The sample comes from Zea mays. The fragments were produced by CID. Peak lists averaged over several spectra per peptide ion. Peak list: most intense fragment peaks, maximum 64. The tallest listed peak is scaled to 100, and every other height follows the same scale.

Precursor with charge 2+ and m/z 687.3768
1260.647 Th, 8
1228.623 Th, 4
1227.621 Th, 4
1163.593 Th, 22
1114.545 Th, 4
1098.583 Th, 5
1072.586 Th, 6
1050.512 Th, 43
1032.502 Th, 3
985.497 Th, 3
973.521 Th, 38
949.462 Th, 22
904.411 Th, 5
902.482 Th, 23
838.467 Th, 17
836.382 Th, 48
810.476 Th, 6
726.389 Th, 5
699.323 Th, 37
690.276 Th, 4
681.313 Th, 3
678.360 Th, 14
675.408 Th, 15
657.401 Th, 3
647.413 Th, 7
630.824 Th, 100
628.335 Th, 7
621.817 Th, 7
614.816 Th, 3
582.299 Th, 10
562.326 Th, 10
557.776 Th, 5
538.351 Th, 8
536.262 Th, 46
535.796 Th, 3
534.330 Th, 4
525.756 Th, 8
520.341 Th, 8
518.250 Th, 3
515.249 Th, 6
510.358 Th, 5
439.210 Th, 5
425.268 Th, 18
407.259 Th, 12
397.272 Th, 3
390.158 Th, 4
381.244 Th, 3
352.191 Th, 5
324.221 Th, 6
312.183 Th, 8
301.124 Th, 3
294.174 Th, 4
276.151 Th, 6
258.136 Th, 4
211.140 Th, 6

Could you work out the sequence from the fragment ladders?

Neutral mass 1372.739 Da (precursor m/z 687.3768, 2+).

The y ladder begins at 19.018 (water plus a proton) and is read from the C-terminus:
y2 276.151: +257.133 = a gap consistent with A + W, or E + K, or R + T
y3 439.210: +163.059 = Y
y4 536.262: +97.052 = P
y5 699.323: +163.061 = Y
y6 836.382: +137.059 = H
y7 949.462: +113.080 = L/I
y8 1050.512: +101.050 = T
y9 1163.593: +113.081 = L/I
y10 1260.647: +97.054 = P
Step from the final y ion to the whole peptide (MH+): 113.10 = L/I

Reading the b ions from the N-terminus, with a proton (1.007) as the start:
b2 211.140: +210.133 = a gap consistent with L/I + P
b3 324.221: +113.081 = L/I
b4 425.268: +101.047 = T
b5 538.351: +113.083 = L/I
b6 675.408: +137.057 = H
b7 838.467: +163.059 = Y
b9 1098.583: +260.116 = a gap consistent with L/I + M(+15.99), or P + Y
b10 1227.621: +129.038 = E
From: last b ion; to: whole peptide (MH+ - H2O); difference: 128.11 = K

The spectrum matches LPITIHYPYEK, whose calculated mass is 1372.739 Da. Caveat: nothing in these steps tells L from I.

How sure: 0.99
Assigned peaks: y(10)^2 at 630.824; y(6) at 836.382; y(4) at 536.262; y(8) at 1050.512; y(5) at 699.323; y(9) at 1163.593; y(7) at 949.462; b(4) at 425.268; b(7) at 838.467; b(6) at 675.408; prec-H2O^2 at 678.360; b(4)-H2O at 407.259; int(PITIH) at 562.326; y(9)^2 at 582.299; b(5)-H2O at 520.341; b(5) at 538.351; y(10) at 1260.647; int(PIT) at 312.183; y(8)^2 at 525.756; a(6) at 647.413; y(10)-H2O^2 at 621.817; b(3) at 324.221; a(7) at 810.476; b(2) at 211.140; int(TIHY) at 515.249; y(2) at 276.151; b(9) at 1098.583; a(5) at 510.358; int(TIH) at 352.191; y(3) at 439.210; b(10) 13C at 1228.623; b(10) at 1227.621; int(PIT-H2O) at 294.174; y(2)-H2O at 258.136; int(PYE) at 390.158; a(4) at 397.272; y(5)-H2O at 681.313; int(HY) at 301.124; y(8)-H2O at 1032.502; y(4)-H2O at 518.250; b(6)-H2O at 657.401